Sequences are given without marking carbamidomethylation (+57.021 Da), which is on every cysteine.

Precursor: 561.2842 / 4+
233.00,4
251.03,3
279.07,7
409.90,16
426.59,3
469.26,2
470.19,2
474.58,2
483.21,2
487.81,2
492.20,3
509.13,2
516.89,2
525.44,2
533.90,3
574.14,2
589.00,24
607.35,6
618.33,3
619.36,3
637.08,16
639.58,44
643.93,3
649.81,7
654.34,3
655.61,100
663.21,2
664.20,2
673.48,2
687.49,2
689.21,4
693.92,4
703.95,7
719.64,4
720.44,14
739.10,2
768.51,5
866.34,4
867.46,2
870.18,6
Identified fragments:
409.90 → y6++
589.00 → y10++
639.58 → y11++ +T
870.18 → y15++
279.07 → b2 +YD
866.34 → b7
483.21 → b8++ +V
533.90 → b9++ +T
251.03 → a2
655.61 → b12++ or y17+++
867.46 → b7 iso1
Suggested sequence: YDPKFTNVTGSVDWRSKLE - 99%
Elemental formula: C101H152N26O32; Theoretical neutral mass: 2241.1066 Da; Precursor error: +0.5 ppm; Taxon: Schizosaccharomyces pombe; Precursor neutral mass: 2241.108 Da; Order taken from the database: Y1-D2, P3-K4, F5-N7, G10-D13, W14-E19

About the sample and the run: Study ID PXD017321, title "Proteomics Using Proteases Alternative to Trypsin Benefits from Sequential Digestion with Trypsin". The specimen is from Schizosaccharomyces pombe OY26. Acquired on LTQ Orbitrap Elite with CID. MS2 resolution: low (0.5 m/z tolerance).